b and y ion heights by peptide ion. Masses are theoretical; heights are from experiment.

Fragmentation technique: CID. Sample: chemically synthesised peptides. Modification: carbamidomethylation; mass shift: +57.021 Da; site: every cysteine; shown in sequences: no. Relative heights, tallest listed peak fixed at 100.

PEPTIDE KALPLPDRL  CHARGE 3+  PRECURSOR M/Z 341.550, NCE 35
132.102 | 1 "y1+"
157.115 | 1 "b3++"
200.139 | 1 "b2+"
202.119 | 1 "y3++"
205.642 | 5 "b4++"
250.645 | 83 "y4++"
262.184 | 30 "b5++"
288.203 | 1 "y2+"
307.187 | 1 "y5++"
310.710 | 2 "b6++"
313.223 | 4 "b3+"
355.713 | 1 "y6++"
368.224 | 1 "b7++"
403.230 | 3 "y3+"
410.276 | 61 "b4+"
412.255 | 2 "y7++"
446.274 | 1 "b8++"
447.774 | 1 "y8++"
500.283 | 100 "y4+"
523.360 | 33 "b5+"
613.367 | 1 "y5+"
620.413 | 1 "b6+"
710.420 | 1 "y6+"

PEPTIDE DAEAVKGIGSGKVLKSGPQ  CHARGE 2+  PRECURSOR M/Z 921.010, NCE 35
301.151 | 5 "y3+"
316.114 | 7 "b3+"
387.151 | 30 "b4+"
388.183 | 16 "y4+"
421.224 | 1 "b9++"
486.219 | 30 "b5+"
493.251 | 1 "b11++"
516.278 | 28 "y5+"
529.304 | 1 "y11++"
557.299 | 2 "b12++"
585.846 | 1 "y12++"
606.833 | 2 "b13++"
614.314 | 11 "b6+"
614.356 | 11 "y13++"
629.362 | 29 "y6+"
663.375 | 5 "b14++"
671.336 | 22 "b7+"
678.404 | 41 "y14++"
727.422 | 33 "b15++"
727.938 | 33 "y15++"
728.430 | 37 "y7+"
763.457 | 39 "y16++"
770.938 | 16 "b16++"
784.420 | 36 "b8+"
799.449 | 23 "b17++"
827.978 | 4 "y17++"
841.441 | 11 "b9+"
847.975 | 27 "b18++"
856.525 | 15 "y8+"
863.497 | 92 "y18++"
928.473 | 3 "b10+"
985.495 | 5 "b11+"
1000.579 | 19 "y10+"
1057.600 | 90 "y11+"
1113.590 | 17 "b12+"
1170.684 | 18 "y12+"
1212.658 | 17 "b13+"
1227.706 | 100 "y13+"
1325.742 | 34 "b14+"
1355.801 | 33 "y14+"
1453.837 | 33 "b15+"
1454.869 | 31 "y15+"
1525.906 | 1 "y16+"
1540.869 | 4 "b16+"
1597.891 | 12 "b17+"
1694.944 | 1 "b18+"

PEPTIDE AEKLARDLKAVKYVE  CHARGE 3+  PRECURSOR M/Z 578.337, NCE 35
201.087 | 3 "b2+"
247.129 | 5 "y2+"
257.155 | 1 "b5++"
319.181 | 1 "y5++"
329.182 | 1 "b3+"
335.206 | 2 "b6++"
354.700 | 1 "y6++"
392.719 | 7 "b7++"
410.192 | 6 "y3+"
418.747 | 13 "y7++"
442.266 | 10 "b4+"
449.261 | 5 "b8++"
475.289 | 75 "y8++"
513.303 | 28 "b5+"
513.309 | 28 "b9++"
538.287 | 7 "y4+"
548.827 | 15 "b10++"
598.362 | 16 "b11++"
610.854 | 3 "y10++"
637.356 | 12 "y5+"
646.372 | 10 "y11++"
662.409 | 24 "b12++"
669.404 | 2 "b6+"
702.914 | 22 "y12++"
708.393 | 47 "y6+"
743.941 | 15 "b13++"
766.962 | 20 "y13++"
784.431 | 100 "b7+"
793.475 | 26 "b14++"
831.483 | 1 "y14++"
836.488 | 6 "y7+"
897.515 | 10 "b8+"
949.572 | 3 "y8+"
1025.610 | 1 "b9+"
1064.599 | 1 "y9+"
1096.647 | 1 "b10+"
1195.716 | 1 "b11+"
1323.811 | 1 "b12+"

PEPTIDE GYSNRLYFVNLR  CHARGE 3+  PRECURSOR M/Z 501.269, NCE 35
175.119 | 8 "y1+"
221.092 | 16 "b2+"
251.161 | 5 "y4++"
288.203 | 6 "y2+"
289.638 | 1 "b5++"
308.124 | 4 "b3+"
324.695 | 15 "y5++"
346.180 | 9 "b6++"
402.246 | 36 "y3+"
406.227 | 14 "y6++"
422.167 | 19 "b4+"
427.711 | 100 "b7++"
501.246 | 4 "b8++"
501.314 | 4 "y4+"
540.819 | 2 "y8++"
550.780 | 15 "b9++"
578.268 | 5 "b5+"
597.841 | 6 "y9++"
607.801 | 4 "b10++"
641.357 | 97 "y10++"
648.383 | 53 "y5+"
664.343 | 5 "b11++"
691.352 | 7 "b6+"
722.888 | 10 "y11++"
811.446 | 10 "y6+"
854.416 | 14 "b7+"
924.530 | 1 "y7+"
1001.484 | 2 "b8+"
1100.552 | 1 "b9+"

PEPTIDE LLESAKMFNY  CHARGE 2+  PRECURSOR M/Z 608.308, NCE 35
182.081 | 8 "y1+"
227.175 | 37 "b2+"
296.124 | 25 "y2+"
356.218 | 18 "b3+"
387.186 | 1 "y6++"
387.215 | 1 "b7++"
443.193 | 18 "y3+"
443.250 | 18 "b4+"
460.749 | 2 "b8++"
495.223 | 11 "y8++"
514.287 | 20 "b5+"
517.771 | 32 "b9++"
551.766 | 6 "y9++"
574.233 | 12 "y4+"
642.382 | 10 "b6+"
702.328 | 32 "y5+"
773.365 | 32 "y6+"
773.423 | 32 "b7+"
860.397 | 50 "y7+"
920.491 | 59 "b8+"
989.440 | 100 "y8+"
1034.534 | 38 "b9+"
1102.524 | 2 "y9+"

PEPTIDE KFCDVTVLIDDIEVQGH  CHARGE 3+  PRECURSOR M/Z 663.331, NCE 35
213.098 | 14 "y2+"
276.118 | 1 "b4++"
276.171 | 1 "b2+"
285.138 | 4 "y5++"
341.157 | 20 "y3+"
376.176 | 3 "b6++"
399.193 | 6 "y7++"
425.710 | 9 "b7++"
436.201 | 5 "b3+"
440.225 | 55 "y4+"
456.707 | 3 "y8++"
482.252 | 53 "b8++"
513.249 | 32 "y9++"
538.794 | 64 "b9++"
551.228 | 10 "b4+"
569.268 | 83 "y5+"
596.308 | 28 "b10++"
619.325 | 9 "y11++"
650.297 | 19 "b5+"
653.821 | 100 "b11++"
682.352 | 25 "y6+"
710.363 | 45 "b12++"
719.383 | 3 "y13++"
751.344 | 8 "b6+"
774.884 | 52 "b13++"
776.896 | 2 "y14++"
797.379 | 39 "y7+"
824.419 | 35 "b14++"
850.413 | 55 "b7+"
888.448 | 57 "b15++"
912.406 | 88 "y8+"
916.959 | 17 "b16++"
930.446 | 10 "y16++"
963.497 | 52 "b8+"
1025.490 | 24 "y9+"
1076.581 | 8 "b9+"
1138.574 | 6 "y10+"
1191.608 | 3 "b10+"
1237.642 | 1 "y11+"
1306.635 | 7 "b11+"
1338.690 | 1 "y12+"
1419.719 | 1 "b12+"
1647.830 | 1 "b14+"

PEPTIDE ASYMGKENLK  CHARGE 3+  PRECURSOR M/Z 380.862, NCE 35
147.113 | 2 "y1+"
159.076 | 11 "b2+"
252.145 | 1 "y4++"
260.197 | 3 "y2+"
316.192 | 1 "y5++"
322.140 | 2 "b3+"
344.703 | 8 "y6++"
410.223 | 14 "y7++"
441.195 | 3 "b8++"
453.180 | 1 "b4+"
491.755 | 100 "y8++"
497.737 | 3 "b9++"
503.282 | 1 "y4+"
510.202 | 1 "b5+"
535.271 | 50 "y9++"
631.377 | 1 "y5+"
638.297 | 1 "b6+"
688.399 | 1 "y6+"
767.339 | 1 "b7+"
819.439 | 1 "y7+"
881.382 | 1 "b8+"
994.466 | 1 "b9+"

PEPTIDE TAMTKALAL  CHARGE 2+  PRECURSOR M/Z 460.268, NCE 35
132.102 | 3 "y1+"
173.092 | 30 "b2+"
203.139 | 13 "y2+"
258.181 | 1 "y5++"
267.141 | 1 "b5++"
304.133 | 7 "b3+"
316.223 | 2 "y3+"
359.202 | 2 "b7++"
374.225 | 20 "y7++"
387.260 | 6 "y4+"
394.720 | 15 "b8++"
405.180 | 7 "b4+"
409.744 | 2 "y8++"
515.355 | 10 "y5+"
533.275 | 2 "b5+"
604.312 | 3 "b6+"
616.403 | 38 "y6+"
717.396 | 21 "b7+"
747.443 | 100 "y7+"
788.433 | 31 "b8+"
818.480 | 2 "y8+"

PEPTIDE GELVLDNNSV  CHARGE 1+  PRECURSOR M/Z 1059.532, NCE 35
300.155 | 2 "b3+"
319.161 | 1 "y3+"
399.224 | 12 "b4+"
433.204 | 6 "y4+"
512.308 | 27 "b5+"
548.231 | 20 "y5+"
627.335 | 37 "b6+"
661.315 | 91 "y6+"
741.378 | 20 "b7+"
760.384 | 36 "y7+"
855.421 | 59 "b8+"
873.468 | 35 "y8+"
942.453 | 100 "b9+"
1002.510 | 1 "y9+"